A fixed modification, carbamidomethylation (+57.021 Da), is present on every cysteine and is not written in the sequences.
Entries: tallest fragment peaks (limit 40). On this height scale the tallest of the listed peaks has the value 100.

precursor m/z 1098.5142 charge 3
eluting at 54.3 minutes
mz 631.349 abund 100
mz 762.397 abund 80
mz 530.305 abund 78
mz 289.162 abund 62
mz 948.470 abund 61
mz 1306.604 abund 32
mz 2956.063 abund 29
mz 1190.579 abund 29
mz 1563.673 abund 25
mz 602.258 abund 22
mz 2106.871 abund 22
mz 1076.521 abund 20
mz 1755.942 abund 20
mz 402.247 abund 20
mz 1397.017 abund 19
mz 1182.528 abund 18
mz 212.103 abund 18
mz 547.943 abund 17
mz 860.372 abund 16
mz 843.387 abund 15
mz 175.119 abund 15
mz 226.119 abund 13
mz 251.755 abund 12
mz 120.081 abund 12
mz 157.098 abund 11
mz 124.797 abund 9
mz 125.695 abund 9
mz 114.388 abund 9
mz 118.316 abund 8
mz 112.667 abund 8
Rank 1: SFSPNSPQFNVSGPGLLEEDNQWMTQINR at M+1
Posterior probability: 50%
Not ruled out: SFSPNSPQFN[Deamidated]VSGPGLLEEDNQWMTQINR (confidence 20%); SFSPNSPQ[Deamidated]FNVSGPGLLEEDNQWMTQINR (confidence 15%)
Organism: Homo sapiens | Measured neutral mass: 3292.521 Da (M+1 peak)
Identified fragments under the best match: 120.081 = immonium F, 175.119 = y1, 212.103 = internal-PN, 226.119 = internal-PQ, 289.162 = y2, 402.247 = y3, 530.305 = y4, 602.258 = b6-H2O, 631.349 = y5, 762.397 = y6, 948.470 = y7, 1076.521 = y8, 1190.579 = y9, 1563.673 = y12

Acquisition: The sample was obtained from Homo sapiens. Peptide fragmentation: HCD.